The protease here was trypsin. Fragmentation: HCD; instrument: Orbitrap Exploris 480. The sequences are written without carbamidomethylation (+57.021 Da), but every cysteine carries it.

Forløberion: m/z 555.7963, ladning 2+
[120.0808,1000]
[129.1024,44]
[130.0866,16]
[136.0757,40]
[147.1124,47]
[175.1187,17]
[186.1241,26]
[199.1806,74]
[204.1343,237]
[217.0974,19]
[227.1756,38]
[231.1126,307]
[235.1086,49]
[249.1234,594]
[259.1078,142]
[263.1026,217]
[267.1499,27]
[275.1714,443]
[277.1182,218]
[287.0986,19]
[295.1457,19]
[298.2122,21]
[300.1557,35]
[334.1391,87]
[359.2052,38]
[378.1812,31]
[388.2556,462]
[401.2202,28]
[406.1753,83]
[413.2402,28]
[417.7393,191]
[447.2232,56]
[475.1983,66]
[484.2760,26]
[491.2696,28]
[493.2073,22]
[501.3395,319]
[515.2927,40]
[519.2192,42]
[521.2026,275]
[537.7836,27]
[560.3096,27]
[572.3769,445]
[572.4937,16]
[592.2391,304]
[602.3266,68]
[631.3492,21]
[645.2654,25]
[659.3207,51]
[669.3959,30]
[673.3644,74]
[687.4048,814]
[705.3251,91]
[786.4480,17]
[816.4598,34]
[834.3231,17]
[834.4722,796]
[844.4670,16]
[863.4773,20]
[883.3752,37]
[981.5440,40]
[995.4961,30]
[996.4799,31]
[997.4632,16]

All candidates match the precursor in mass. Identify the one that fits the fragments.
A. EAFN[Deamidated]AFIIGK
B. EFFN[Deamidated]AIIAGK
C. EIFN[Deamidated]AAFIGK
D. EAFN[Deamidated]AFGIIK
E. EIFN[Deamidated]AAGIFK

B: EFFN[Deamidated]AIIAGK. The matched b and y ions number 4 for A, 12 for B, 4 for C, 3 for D and 3 for E.

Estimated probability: 99%
Ion assignments: Imm-F 120.0808, y7 687.4048, y8 834.4722, a2 249.1234, y4 388.2556, y6 572.3769, y3 275.1714, y5 501.3395, b5-H2O 592.2391, b4-H2O 521.2026, y2 204.1343, b2 277.1182, FN[Deamidated] internal 263.1026, y8++ 417.7393, b2-H2O 259.1078, b6-H2O 705.3251, FN[Deamidated]A internal 334.1391, b3-H2O 406.1753, II-CO internal 199.1806, FN[Deamidated]AI internal 447.2232, FN[Deamidated]-CO internal 235.1086, y1 147.1124, y1-H2O 129.1024, y9 981.5440, II internal 227.1756, N[Deamidated]AI internal 300.1557, y9++ 491.2696, N[Deamidated]AII internal 413.2402, FF-CO internal 267.1499, y2-H2O 186.1241, AII internal 298.2122, FF internal 295.1457, y1-NH3 130.0866